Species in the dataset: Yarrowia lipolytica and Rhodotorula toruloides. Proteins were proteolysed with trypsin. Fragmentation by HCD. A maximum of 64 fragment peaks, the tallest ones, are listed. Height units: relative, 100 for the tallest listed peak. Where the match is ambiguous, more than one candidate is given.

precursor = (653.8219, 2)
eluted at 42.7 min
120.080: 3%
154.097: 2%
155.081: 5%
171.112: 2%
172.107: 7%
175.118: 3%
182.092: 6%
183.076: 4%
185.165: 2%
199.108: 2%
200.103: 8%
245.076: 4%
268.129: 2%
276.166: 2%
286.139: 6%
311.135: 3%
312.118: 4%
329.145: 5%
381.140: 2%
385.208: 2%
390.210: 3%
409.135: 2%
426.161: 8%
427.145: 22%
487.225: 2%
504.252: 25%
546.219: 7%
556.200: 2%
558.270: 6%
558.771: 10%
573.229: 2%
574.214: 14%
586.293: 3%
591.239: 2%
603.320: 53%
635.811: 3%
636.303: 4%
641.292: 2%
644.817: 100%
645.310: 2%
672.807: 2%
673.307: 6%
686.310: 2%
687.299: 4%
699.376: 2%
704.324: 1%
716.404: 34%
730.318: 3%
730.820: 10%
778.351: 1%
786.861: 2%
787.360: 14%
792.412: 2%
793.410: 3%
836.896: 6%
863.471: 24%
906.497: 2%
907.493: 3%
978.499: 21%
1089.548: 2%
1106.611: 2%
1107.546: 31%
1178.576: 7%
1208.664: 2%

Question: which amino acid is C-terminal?
R = arginine.

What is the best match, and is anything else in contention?
QAEDFIVNNTR - secure

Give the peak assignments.
120.080 [F immonium], 172.107 [a2], 175.118 [y1], 182.092 [b2-H2O], 183.076 [b2-NH3], 200.103 [b2], 245.076 [internal-ED], 276.166 [y2], 311.135 [b3-H2O], 312.118 [b3-NH3], 329.145 [b3], 390.210 [y3], 426.161 [b4-H2O], 427.145 [b4-NH3], 487.225 [y4-NH3], 504.252 [y4], 573.229 [b5-H2O], 574.214 [b5-NH3], 586.293 [y5-NH3], 591.239 [b5], 603.320 [y5], 644.817 [parent-H2O 2+], 645.310 [parent-NH3 2+], 686.310 [b6-H2O], 687.299 [b6-NH3], 699.376 [y6-NH3], 704.324 [b6], 716.404 [y6], 863.471 [y7], 978.499 [y8], 1107.546 [y9], 1178.576 [y10]